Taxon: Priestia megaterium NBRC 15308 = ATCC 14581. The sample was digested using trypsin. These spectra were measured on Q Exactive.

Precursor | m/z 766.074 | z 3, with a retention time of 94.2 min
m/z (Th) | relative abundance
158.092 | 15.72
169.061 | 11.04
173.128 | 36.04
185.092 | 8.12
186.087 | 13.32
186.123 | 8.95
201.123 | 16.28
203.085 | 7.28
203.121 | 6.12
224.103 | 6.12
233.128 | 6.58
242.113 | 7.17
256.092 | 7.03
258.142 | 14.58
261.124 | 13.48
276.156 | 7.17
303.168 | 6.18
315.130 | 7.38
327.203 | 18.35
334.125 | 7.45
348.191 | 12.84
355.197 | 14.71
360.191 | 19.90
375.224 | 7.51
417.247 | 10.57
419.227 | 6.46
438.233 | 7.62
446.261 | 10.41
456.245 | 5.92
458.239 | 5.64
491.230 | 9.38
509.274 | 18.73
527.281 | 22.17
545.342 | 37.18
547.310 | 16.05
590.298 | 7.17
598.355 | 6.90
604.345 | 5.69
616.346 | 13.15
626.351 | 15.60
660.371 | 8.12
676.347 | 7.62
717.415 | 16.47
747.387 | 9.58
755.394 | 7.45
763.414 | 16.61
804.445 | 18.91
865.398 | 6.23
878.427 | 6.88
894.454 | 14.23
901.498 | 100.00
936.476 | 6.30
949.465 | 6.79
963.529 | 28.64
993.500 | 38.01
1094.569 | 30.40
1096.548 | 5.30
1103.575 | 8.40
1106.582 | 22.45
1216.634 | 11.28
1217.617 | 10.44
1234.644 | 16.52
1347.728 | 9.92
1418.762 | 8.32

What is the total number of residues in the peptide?
It has 22 residues.

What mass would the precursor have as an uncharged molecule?
Computed: 2295.200 Da. Method: (m/z − 1.00728) × 3.

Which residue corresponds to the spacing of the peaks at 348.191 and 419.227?
Delta = 71.036; match: alanine (A) (residue mass 71.037).

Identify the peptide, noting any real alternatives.
SLFAGKPYVMVCVPSGITAVEK
Assignment confidence: 0.99

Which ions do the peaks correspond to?
mz,ion
173.13,a2
201.12,b2
224.10,int. PSG-H2O
242.11,int. PSG
258.14,y2-H2O
276.16,y2
334.13,int. MVC
348.19,b3
355.20,int. PSGI
360.19,int. PYV
375.22,y3
419.23,b4
446.26,y4
456.25,int. PSGIT
458.24,b5-H2O
491.23,int. PYVM
527.28,int. PSGITA
547.31,y5
590.30,int. PYVMV
604.35,b6
717.42,y7
804.45,y8
901.50,y9
963.53,b9
1094.57,b10
1103.58,y11